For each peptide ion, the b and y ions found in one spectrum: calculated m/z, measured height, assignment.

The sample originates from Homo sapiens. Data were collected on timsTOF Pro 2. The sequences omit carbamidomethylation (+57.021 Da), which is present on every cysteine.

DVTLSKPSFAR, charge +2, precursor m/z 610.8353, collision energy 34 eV
246.156 = 29 y2+
316.150 = 68 b3+
516.266 = 82 b5+
577.309 = 100 y5+
705.404 = 33 y6+
792.436 = 94 y7+
905.520 = 15 y8+
1006.568 = 54 y9+

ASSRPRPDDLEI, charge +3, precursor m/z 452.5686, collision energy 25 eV
328.185 = 25 b6++
402.210 = 24 b4+
434.225 = 30 b8++
491.739 = 100 b9++
499.262 = 50 b5+
548.281 = 68 b10++
599.315 = 44 y10++
612.802 = 46 b11++
655.363 = 24 b6+

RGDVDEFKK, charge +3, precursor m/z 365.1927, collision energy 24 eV
275.208 = 46 y2+
329.157 = 24 b3+
428.225 = 100 b4+
543.252 = 68 b5+
666.346 = 10 y5+

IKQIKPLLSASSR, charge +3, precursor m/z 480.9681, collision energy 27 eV
354.742 = 65 b6++
370.245 = 12 b3+
420.220 = 24 y4+
479.788 = 60 y9++
483.329 = 54 b4+
507.252 = 35 y5+
536.330 = 12 y10++
600.359 = 23 y11++
611.424 = 13 b5+
620.336 = 100 y6+
664.406 = 28 y12++
708.477 = 26 b6+
733.420 = 53 y7+
830.473 = 97 y8+
958.568 = 55 y9+

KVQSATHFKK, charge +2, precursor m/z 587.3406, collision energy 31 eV
275.208 = 15 y2+
356.229 = 74 b3+
514.298 = 65 b5+
559.335 = 62 y4+
615.346 = 64 b6+
660.383 = 43 y5+
731.420 = 26 y6+
752.405 = 33 b7+
818.452 = 14 y7+
899.473 = 11 b8+
946.510 = 12 y8+
1027.568 = 40 b9+
1045.579 = 100 y9+

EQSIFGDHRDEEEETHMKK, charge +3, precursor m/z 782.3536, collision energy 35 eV
258.108 = 73 b2+
345.140 = 75 b3+
543.307 = 14 y4+
605.293 = 14 b5+
644.355 = 71 y5+
773.397 = 100 y6+
777.341 = 36 b7+
784.860 = 37 y12++
842.373 = 53 y13++
870.884 = 53 y14++
944.418 = 58 y15++
1000.960 = 34 y16++
1031.483 = 29 y8+
1044.476 = 90 y17++
1099.974 = 15 b18++

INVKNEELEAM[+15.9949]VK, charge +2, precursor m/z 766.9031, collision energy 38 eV
228.134 = 8 b2+
327.203 = 79 b3+
455.298 = 61 b4+
569.341 = 41 b5+
593.296 = 55 y5+
698.383 = 47 b6+
706.380 = 41 y6+
827.426 = 31 b7+
835.423 = 29 y7+
964.466 = 66 y8+
1078.509 = 100 y9+
1206.604 = 52 y10+
1305.672 = 24 y11+

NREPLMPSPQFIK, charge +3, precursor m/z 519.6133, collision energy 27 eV
408.734 = 49 y7++
497.247 = 7 b4+
610.331 = 100 b5+
632.377 = 9 y5+
741.371 = 8 b6+
816.461 = 36 y7+
947.502 = 9 y8+

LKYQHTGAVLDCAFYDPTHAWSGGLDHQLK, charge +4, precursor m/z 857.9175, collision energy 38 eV
377.216 = 62 y6++
434.238 = 38 y8++
450.240 = 35 b8++
477.754 = 38 y9++
499.775 = 90 b9++
525.314 = 54 y4+
556.317 = 90 b10++
613.830 = 35 b11++
640.341 = 34 y5+
670.367 = 32 b5+
674.841 = 100 y12++
693.845 = 72 b12++
729.364 = 38 b13++
753.425 = 65 y6+
771.415 = 59 b6+
773.892 = 43 y14++
802.898 = 35 b14++
810.447 = 37 y7+
831.405 = 37 y15++
867.468 = 35 y8+
884.430 = 37 b15++
912.937 = 38 y16++
986.471 = 72 y17++
998.542 = 72 b9+
1021.990 = 41 y18++
1102.005 = 40 y19++
1111.626 = 49 b10+
1140.580 = 85 y10+
1159.518 = 57 y20++
1211.617 = 35 y11+
1226.653 = 69 b11+
1338.619 = 76 b24++
1457.721 = 34 b13+
1546.776 = 15 y14+

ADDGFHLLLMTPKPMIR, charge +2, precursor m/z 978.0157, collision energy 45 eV
516.296 = 67 y4+
643.247 = 72 b6+
741.444 = 81 y6+
756.331 = 86 b7+
842.492 = 22 y7+
869.415 = 100 b8+
973.532 = 91 y8+
982.499 = 74 b9+
1086.616 = 17 y9+
1113.540 = 29 b10+
1199.700 = 55 y10+
1214.587 = 19 b11+
1312.784 = 17 y11+
1449.843 = 38 y12+

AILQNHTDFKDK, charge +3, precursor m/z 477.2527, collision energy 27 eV
262.140 = 92 y2+
390.235 = 45 y3+
445.722 = 100 y7++
502.743 = 56 y8++
537.303 = 28 y4+
566.773 = 35 y9++
623.315 = 85 y10++
652.330 = 19 y5+
679.857 = 18 y11++
753.378 = 38 y6+
890.437 = 82 y7+
1004.480 = 29 y8+
1132.538 = 32 y9+

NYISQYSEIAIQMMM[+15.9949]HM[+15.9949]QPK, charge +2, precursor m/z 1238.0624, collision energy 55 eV
278.114 = 93 b2+
391.198 = 95 b3+
478.230 = 81 b4+
519.260 = 100 y4+
606.288 = 17 b5+
656.318 = 36 y5+
856.384 = 79 b7+
985.426 = 91 b8+
1065.435 = 40 y8+
1098.510 = 19 b9+
1169.547 = 38 b10+
1193.493 = 38 y9+
1282.631 = 19 b11+
1306.578 = 45 y10+
1377.615 = 17 y11+

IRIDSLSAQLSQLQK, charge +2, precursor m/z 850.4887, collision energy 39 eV
270.192 = 10 b2+
275.171 = 36 y2+
383.277 = 26 b3+
388.255 = 65 y3+
498.303 = 100 b4+
516.314 = 25 y4+
585.336 = 29 b5+
603.346 = 46 y5+
698.420 = 52 b6+
716.430 = 45 y6+
785.452 = 24 b7+
844.489 = 18 y7+
856.489 = 48 b8+
915.526 = 17 y8+
984.547 = 31 b9+
1002.558 = 30 y9+
1097.631 = 34 b10+
1115.642 = 4 y10+
1184.663 = 31 b11+
1202.674 = 14 y11+
1312.722 = 15 b12+
1425.806 = 26 b13+
1430.785 = 14 y13+
1553.865 = 5 b14+

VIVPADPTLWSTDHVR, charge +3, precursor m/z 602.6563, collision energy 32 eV
411.246 = 40 y3+
526.273 = 82 y4+
557.786 = 79 y9++
606.312 = 52 y10++
627.321 = 43 y5+
663.826 = 52 y11++
692.398 = 11 b7+
714.353 = 44 y6+
747.870 = 58 y13++
900.432 = 74 y7+
1013.516 = 100 y8+
1211.617 = 14 y10+
1326.644 = 16 y11+
1397.681 = 49 y12+